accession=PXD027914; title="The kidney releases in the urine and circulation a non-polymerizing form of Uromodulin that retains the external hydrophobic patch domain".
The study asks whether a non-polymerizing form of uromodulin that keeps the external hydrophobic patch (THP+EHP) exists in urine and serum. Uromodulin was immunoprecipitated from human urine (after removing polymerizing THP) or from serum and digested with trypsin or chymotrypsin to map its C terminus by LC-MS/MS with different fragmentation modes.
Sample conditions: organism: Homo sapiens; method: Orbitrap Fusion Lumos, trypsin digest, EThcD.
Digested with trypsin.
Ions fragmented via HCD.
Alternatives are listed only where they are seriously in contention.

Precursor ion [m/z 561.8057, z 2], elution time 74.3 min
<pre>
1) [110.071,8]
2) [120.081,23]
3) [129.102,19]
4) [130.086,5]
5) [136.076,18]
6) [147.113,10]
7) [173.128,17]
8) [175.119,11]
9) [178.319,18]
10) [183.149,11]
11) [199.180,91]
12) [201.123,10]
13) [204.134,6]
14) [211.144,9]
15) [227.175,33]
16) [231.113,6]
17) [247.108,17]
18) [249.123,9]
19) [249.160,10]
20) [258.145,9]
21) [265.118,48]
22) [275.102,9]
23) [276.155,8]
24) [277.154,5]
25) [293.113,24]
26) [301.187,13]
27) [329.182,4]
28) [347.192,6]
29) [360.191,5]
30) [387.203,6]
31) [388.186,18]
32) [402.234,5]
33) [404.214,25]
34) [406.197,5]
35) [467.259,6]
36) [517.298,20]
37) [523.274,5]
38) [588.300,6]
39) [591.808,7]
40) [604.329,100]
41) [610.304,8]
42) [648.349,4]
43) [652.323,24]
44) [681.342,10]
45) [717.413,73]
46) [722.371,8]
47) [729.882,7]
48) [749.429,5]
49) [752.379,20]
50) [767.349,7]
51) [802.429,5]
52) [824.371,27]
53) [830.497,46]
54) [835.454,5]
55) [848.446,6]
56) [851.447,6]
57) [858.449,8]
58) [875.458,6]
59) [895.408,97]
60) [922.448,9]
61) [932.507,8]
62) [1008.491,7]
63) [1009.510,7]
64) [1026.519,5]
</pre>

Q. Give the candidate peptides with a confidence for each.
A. EYLLSLGAEK
Confidence: confident

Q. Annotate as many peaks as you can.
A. 129.102 is y1-H2O, 130.086 is y1-NH3, 136.076 is imm. Y, 147.113 is y1, 173.128 is int LS-CO, 201.123 is int LS, 249.160 is int YL-CO, 258.145 is y2-H2O, 265.118 is a2, 275.102 is b2-H2O, 276.155 is y2, 277.154 is int YL, 293.113 is b2, 329.182 is y3-H2O, 347.192 is y3, 388.186 is b3-H2O, 404.214 is y4, 406.197 is b3, 517.298 is y5, 588.300 is b5-H2O, 604.329 is y6, 717.413 is y7, 830.497 is y8
Likely co-fragmented peptide: LIAGDGFC[Carbamidomethyl]LR (2+), giving 175.119 is y1, 227.175 is b2, 652.323 is y5, 767.349 is y6, 824.371 is y7, 895.408 is y8, 1008.491 is y9